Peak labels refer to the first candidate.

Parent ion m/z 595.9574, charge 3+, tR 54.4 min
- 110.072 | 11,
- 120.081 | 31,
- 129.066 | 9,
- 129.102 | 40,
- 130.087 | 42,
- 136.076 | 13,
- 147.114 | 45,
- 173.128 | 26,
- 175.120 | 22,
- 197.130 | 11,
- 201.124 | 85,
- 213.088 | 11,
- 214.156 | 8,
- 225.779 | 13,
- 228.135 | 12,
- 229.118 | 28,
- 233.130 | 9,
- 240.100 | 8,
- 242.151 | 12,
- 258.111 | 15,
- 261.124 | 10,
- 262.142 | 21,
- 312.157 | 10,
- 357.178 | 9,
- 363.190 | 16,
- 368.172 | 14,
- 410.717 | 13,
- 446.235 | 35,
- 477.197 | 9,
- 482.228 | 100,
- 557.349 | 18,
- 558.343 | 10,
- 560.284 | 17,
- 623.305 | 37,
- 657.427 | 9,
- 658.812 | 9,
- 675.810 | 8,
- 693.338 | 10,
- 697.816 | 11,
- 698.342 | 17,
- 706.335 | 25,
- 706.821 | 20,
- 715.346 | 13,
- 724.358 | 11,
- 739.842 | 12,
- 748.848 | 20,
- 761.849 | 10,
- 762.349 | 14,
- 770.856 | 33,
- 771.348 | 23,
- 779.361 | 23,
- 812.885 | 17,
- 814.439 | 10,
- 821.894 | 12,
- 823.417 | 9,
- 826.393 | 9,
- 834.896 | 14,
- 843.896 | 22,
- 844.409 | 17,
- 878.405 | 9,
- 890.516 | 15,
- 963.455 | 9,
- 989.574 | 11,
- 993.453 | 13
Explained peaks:
y1+ 147.114
y2+ 262.142
y3+ 363.190
y5+ 623.305
y5++ 312.157
y6+ 724.358
y7+ 823.417
y11++ 658.812
y12++ 715.346
y14++ 843.896
b2+ 229.118
b3+ 357.178
b8+ 963.455
y1-H2O+ 129.102
y1-NH3+ 130.087
y6-H2O+ 706.335
y12-NH3++ 706.821
y13-NH3++ 770.856
y14-H2O++ 834.896
a2+ 201.124
internal PYTD 477.197
immonium Y 136.076
Candidate sequences:
1. VEQLLNLDVTPYTDK with a calcium ion in place of two protons (+37.947 Da) (unlocalised) (0.90)
Measured neutral mass: 1784.850 Da

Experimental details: Cleavage enzyme: trypsin. Fragment ions were generated by HCD.